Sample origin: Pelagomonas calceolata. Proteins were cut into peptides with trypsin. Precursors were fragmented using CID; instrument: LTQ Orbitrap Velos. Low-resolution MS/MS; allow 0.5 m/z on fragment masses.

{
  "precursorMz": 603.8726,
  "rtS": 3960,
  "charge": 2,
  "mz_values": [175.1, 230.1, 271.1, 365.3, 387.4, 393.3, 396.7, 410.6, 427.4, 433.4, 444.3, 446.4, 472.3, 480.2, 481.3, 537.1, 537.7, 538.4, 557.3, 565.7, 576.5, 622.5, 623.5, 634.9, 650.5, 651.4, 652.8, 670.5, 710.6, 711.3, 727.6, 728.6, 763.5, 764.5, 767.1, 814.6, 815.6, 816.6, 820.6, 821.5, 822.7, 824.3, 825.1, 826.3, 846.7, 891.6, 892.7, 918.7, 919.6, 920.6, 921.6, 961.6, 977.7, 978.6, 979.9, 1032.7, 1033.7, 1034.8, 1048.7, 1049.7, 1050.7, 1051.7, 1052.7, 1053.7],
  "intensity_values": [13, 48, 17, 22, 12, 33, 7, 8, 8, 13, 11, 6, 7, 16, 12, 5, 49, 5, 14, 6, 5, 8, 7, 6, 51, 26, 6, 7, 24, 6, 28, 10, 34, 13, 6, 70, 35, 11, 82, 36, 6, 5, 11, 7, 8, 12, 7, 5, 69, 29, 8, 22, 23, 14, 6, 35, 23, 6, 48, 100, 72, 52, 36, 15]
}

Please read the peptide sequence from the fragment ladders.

Since the precursor at m/z 603.8726 has charge 2+, its neutral mass is 1205.731 Da.

y ladder from the C-terminus, baseline water + proton = 19.018:
y1 175.1: +156.1 = R
y3 387.4: +212.3 = possibly D + P, or L/I + V
y4 444.3: +56.9 = G
y5 557.3: +113.0 = L/I
y6 670.5: +113.2 = L/I
y7 727.6: +57.1 = G
y8 814.6: +87.0 = S
The gap from the last y ion to the whole peptide (MH+) is 392.1, which corresponds to Y with the terminal +229.16

b series, read from the N-terminus, beginning at a proton (1.007):
b1 393.3: +392.3 = Y with the terminal +229.16
b2 480.2: +86.9 = S
b4 650.5: +170.3 = possibly A + V, or G + L/I
b5 763.5: +113.0 = L/I
b6 820.6: +57.1 = G
b7 919.6: +99.0 = V
b8 1032.7: +113.1 = L/I
From the last b ion to the whole peptide (MH+ - H2O): 156.0 = R

Assigned peptide (+229.16)-YSGLLGVLR, theoretical mass 1205.733 Da. Note that the steps do not separate L from I.

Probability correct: 99%
Fragment assignments: 175.1 (y1), 365.3 (a1), 387.4 (y3), 393.3 (b1), 427.4 (y4-NH3), 444.3 (y4), 480.2 (b2), 557.3 (y5), 622.5 (a4), 650.5 (b4), 651.4 (b4 isotope), 670.5 (y6), 710.6 (y7-NH3), 727.6 (y7), 728.6 (y7 isotope), 763.5 (b5), 764.5 (b5 isotope), 814.6 (y8), 815.6 (y8 isotope), 820.6 (b6), 821.5 (b6 isotope), 891.6 (a7), 919.6 (b7), 920.6 (b7 isotope), 1032.7 (b8), 1033.7 (b8 isotope)